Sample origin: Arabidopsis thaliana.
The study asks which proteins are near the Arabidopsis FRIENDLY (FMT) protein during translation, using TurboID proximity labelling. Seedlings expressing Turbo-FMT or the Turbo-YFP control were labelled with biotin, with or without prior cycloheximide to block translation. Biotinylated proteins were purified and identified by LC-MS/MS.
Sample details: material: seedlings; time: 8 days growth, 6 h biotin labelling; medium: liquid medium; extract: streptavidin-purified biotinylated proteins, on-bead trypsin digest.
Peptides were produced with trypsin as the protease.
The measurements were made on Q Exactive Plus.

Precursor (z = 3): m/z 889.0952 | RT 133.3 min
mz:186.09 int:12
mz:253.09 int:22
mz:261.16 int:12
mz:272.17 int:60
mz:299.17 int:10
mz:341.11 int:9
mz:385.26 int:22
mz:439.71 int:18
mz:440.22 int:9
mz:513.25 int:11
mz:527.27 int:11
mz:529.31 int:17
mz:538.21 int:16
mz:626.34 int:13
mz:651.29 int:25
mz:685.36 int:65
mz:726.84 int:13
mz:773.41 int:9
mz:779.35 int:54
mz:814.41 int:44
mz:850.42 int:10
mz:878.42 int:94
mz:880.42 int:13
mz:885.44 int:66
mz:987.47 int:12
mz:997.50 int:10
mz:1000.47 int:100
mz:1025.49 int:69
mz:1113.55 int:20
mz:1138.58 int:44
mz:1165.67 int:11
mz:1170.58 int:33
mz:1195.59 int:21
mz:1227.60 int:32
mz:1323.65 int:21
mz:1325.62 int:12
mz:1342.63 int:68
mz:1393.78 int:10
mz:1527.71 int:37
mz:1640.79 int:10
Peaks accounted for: GQ internal at 186.09, b2 at 253.09, FL internal at 261.16, y2 at 272.17, LGQ internal at 299.17, y3 at 385.26, b8++ at 439.71, b9++ at 513.25, PGMIQ internal at 527.27, b5 at 538.21, PGMIQV internal at 626.34, b6 at 651.29, y6 at 685.36, y14-H2O++ at 726.84, b7 at 779.35, y7 at 814.41, b8 at 878.42, y8 at 885.44, a9 at 997.50, y9 at 1000.47, b9 at 1025.49, y10 at 1113.55, b10 at 1138.58, y11 at 1170.58, b11 at 1195.59, y12 at 1227.60, b12 at 1323.65, y13 at 1342.63, y15 at 1527.71, y16 at 1640.79
Proposed sequence: DHPGMIQVFLGQN[Deamidated]GGLDAEGNELPR (0.98)
PTMs: deamidation on N13; Chemical formula: C114H177N33O39S; Calculated mass: 2664.2602 Da; Precursor mass error: +1.3 ppm; Cleavages seen: 18 of 24; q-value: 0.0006; Stretches of unproven order: D1-H2, P3-M5, G20-E22, P24-R25